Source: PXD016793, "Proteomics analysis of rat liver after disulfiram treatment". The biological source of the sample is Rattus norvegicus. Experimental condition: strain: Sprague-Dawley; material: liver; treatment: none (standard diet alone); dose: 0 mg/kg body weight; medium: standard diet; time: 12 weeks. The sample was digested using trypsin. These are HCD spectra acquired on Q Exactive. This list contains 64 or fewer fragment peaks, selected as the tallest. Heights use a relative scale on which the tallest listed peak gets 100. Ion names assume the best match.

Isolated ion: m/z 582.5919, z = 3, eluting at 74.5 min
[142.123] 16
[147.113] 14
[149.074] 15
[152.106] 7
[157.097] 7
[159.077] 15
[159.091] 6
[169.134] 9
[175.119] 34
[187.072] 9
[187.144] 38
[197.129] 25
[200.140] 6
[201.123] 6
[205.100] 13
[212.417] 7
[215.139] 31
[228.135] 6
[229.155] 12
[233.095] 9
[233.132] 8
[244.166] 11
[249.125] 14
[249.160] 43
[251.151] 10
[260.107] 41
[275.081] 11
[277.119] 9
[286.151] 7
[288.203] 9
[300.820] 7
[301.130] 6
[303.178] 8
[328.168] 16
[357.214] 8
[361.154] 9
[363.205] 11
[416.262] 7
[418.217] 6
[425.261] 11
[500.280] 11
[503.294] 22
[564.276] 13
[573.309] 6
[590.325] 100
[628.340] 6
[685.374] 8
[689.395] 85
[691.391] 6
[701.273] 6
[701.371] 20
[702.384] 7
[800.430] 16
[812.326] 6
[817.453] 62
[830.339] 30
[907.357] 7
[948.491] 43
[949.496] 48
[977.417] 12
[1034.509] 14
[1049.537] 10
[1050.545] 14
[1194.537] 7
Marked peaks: y1+ = 175.12 | a2+ = 249.13 | b2+ = 277.12 | y2+ = 288.20 | y3-NH3+ = 418.22 | y4-CH4SO+ = 500.28 | y4+ = 564.28 | y5-CH4SO+ = 628.34 | b7+ = 907.36
Top hit: FEYHDSQFQEM(ox)LR
Assignment confidence: 90%
Lower-ranked matches: none
Calculated mass: 1744.7515 Da
Precursor error: +1.3 ppm
Bond coverage: 5 of 12
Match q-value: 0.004
Order taken from the database: F1-E2, Y3-Q7, F8-Q9, E10-M11
Probable second peptide in the scan: LTMQVSSLQR/2 at m/z 581.82, with b2+ = 215.14 | y2+ = 303.18 | y3+ = 416.26 | y4+ = 503.29 | b5+ = 573.31 | y5+ = 590.33 | y6+ = 689.40 | y7+ = 817.45 | y8+ = 948.49 | y9+ = 1049.54